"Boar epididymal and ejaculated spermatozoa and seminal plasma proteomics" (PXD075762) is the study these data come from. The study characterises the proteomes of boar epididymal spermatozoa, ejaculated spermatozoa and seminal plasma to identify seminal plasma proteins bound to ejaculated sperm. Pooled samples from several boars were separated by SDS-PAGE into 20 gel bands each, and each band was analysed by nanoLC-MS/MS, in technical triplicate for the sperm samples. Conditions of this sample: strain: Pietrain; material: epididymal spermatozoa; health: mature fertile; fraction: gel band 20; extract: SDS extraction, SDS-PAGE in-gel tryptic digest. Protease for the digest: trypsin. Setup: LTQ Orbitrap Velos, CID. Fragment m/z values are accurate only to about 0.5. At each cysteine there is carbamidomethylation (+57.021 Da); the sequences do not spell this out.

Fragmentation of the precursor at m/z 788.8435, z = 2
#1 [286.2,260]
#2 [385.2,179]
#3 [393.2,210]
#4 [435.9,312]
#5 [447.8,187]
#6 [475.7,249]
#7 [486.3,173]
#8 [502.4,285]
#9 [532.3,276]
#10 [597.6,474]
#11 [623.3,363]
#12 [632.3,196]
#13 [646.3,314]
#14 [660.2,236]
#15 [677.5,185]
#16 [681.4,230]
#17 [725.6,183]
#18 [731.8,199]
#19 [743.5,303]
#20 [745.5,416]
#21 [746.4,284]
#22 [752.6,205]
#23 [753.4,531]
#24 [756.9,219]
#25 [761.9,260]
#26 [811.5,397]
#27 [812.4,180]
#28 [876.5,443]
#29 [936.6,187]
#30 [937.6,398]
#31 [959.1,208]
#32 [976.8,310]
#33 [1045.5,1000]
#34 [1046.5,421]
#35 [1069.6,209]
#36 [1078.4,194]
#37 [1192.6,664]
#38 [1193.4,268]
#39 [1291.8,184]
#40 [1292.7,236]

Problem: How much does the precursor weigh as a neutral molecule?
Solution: A neutral mass of 1575.672 Da follows from (m/z − 1.00728) × 2.

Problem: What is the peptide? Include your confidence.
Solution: ADVVM[Oxidation]SM[Oxidation]STDDFVK
Match probability: 0.99
Other contenders: none in contention

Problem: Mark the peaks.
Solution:
mz,ion
393.2,y3 +FVK
623.3,y5 +DD
811.5,y7 +ST
1045.5,y9 +SM[Oxidation]
1192.6,y10 +M[Oxidation]
1291.8,y11 +V
646.3,y11^2
753.4,y13^2 +DV
286.2,b3 +ADV
385.2,b4 +V
532.3,b5 +M[Oxidation]
812.4,y7 isotope
1046.5,y9 isotope

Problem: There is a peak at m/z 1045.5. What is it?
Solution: At m/z 1045.5: y9, corresponding to the last 9 residues (SMSTDDFVK), charge 1+.

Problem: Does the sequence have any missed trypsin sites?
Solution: No missed cleavages.

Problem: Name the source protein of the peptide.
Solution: Hydroxysteroid dehydrogenase-like protein 2 (A0A8D0ZBJ9), residues 392 to 405 (other genes whose proteins hold it: 6).

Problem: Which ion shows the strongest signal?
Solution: The peak at m/z 1045.5 is assigned to y9, which represents the last 9 residues (SMSTDDFVK), charge 1+.